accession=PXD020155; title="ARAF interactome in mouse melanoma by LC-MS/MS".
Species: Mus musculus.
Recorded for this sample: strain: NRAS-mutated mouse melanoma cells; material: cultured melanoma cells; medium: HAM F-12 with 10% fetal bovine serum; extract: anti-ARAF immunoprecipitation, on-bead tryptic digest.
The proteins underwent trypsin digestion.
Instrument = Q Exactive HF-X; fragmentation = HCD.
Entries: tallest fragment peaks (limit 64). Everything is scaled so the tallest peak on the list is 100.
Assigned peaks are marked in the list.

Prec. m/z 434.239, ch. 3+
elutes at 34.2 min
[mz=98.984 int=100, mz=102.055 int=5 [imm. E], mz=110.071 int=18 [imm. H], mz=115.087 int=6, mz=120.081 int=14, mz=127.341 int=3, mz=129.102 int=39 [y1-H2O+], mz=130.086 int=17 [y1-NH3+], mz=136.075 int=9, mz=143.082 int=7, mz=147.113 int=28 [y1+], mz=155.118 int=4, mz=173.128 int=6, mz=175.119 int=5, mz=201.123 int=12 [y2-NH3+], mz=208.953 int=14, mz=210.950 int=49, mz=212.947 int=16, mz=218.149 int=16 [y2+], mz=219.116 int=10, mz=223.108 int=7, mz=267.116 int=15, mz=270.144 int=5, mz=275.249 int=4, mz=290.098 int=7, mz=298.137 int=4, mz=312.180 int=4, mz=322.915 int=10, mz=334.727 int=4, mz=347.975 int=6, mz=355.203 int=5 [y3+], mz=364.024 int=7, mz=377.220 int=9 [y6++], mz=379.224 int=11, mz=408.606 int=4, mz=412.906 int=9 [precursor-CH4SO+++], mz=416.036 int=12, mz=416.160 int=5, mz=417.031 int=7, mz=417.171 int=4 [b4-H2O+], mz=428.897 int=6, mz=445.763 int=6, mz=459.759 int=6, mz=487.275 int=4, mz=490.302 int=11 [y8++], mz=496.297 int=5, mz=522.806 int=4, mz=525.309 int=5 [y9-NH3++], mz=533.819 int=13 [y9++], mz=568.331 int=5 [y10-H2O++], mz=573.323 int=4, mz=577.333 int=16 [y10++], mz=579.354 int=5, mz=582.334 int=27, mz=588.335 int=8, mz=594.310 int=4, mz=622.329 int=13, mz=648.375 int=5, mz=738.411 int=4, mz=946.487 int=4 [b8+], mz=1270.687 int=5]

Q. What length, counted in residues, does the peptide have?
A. A total of 11 residues.

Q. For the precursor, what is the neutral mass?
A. 1299.695 Da [(m/z − 1.00728) × 3].

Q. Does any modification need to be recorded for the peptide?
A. Yes. Present: oxidation on M1.

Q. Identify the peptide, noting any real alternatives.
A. M(ox)SSLLERLHAK
Posterior probability: 0.99
Alternative assignments: none in contention